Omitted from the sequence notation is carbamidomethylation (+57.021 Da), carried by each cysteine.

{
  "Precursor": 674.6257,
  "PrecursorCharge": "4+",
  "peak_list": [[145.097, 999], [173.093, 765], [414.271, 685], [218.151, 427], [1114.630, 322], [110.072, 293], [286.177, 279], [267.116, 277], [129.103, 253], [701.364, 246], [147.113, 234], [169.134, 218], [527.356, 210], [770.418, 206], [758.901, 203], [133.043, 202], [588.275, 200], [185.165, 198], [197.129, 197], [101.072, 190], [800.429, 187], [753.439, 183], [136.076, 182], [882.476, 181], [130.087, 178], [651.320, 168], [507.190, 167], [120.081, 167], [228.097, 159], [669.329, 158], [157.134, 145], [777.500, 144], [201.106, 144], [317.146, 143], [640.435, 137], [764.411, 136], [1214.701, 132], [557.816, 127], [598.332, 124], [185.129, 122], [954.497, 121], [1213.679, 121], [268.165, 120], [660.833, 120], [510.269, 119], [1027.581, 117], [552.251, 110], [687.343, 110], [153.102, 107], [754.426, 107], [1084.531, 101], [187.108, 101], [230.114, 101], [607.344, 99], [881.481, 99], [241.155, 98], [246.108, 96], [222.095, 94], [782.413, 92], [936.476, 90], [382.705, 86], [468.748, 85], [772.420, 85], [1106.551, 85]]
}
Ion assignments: y1 147.113; y2 218.151; y4 414.271; y5 527.356; y6 640.435; y7 777.500; y9 1027.581; y10 1114.630; y10(2+) 557.816; y11 1213.679; y11(2+) 607.344; b2 173.093; b3 286.177; b7 770.418; b9 954.497; y1-18 129.103; y1-17 130.087; b3-18 268.165; b9-18 936.476; b9-18(2+) 468.748; a2 145.097; internal AI-28 157.134; internal PV-28 169.134; internal AI 185.129; internal SV 187.108; internal PV 197.129; internal SSA-18 228.097; internal SAA 230.114; internal SSA 246.108; internal SSAA 317.146; imm H 110.072; imm Y 136.076
Proposed sequence: TAIVDRNPSVSSAALVSSYHLLPVAK
Probability: 0.99
Modified residues: none | Molecular formula: C120H199N33O37 | Calculated mass: 2694.4705 Da | Precursor error: +1.2 ppm | Species: Neurospora crassa | Neutral mass: 2694.474 Da

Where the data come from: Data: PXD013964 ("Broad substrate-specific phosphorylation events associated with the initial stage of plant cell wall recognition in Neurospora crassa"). Taxon: Neurospora crassa. Experimental condition: strain: FGSC 2489; genotype: wild type; medium: Vogel's salts, pre-grown on 2% sucrose; treatment: D-galacturonic acid + L-rhamnose; dose: 1 mM each; time: 2 minute. Protease used: trypsin. Run on Q Exactive.